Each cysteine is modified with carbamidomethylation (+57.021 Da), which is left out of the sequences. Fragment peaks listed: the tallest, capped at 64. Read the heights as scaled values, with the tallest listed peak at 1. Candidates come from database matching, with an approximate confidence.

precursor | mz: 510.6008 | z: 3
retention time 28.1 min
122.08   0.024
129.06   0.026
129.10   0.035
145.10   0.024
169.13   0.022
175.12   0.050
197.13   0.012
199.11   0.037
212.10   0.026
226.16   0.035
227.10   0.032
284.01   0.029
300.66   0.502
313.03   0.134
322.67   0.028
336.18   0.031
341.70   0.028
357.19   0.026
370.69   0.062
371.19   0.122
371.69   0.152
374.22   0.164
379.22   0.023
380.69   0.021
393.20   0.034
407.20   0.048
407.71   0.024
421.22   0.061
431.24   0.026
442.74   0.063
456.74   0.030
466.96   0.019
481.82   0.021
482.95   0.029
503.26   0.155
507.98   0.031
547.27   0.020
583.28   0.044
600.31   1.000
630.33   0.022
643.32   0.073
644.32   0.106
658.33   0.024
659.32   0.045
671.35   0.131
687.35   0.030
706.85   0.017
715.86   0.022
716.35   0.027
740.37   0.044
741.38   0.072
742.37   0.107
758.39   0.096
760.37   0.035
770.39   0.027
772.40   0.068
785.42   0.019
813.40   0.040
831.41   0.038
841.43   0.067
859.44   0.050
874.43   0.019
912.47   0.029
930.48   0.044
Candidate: VPKSSMGATAPEAQR (high, 99%)
Mods: none
Molecular formula: C63H108N20O22S
Precursor mass error: +9.0 ppm
Explained intensity: 63%
Cleavages seen: 10 of 14
Peak assignments: y1 175.12; y3 374.22; y4 503.26; y5 600.31; y5++ 300.66; y6 671.35; y6++ 336.18; y7 772.40; y14++ 715.86; b2 197.13; b6 630.33; b7 687.35; b8 758.39; b9 859.44; b10 930.48; y3-NH3 357.19; y5-NH3 583.28; y13-H2O++ 658.33; b8-H2O++ 370.69; b9-H2O 841.43; b9-H2O++ 421.22; b10-H2O 912.47; b10-H2O++ 456.74; a2 169.13; int PE-CO 199.11; int PK 226.16; int PE 227.10

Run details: The specimen is from Homo sapiens. Proteins were proteolysed with trypsin. The fragmentation method was HCD.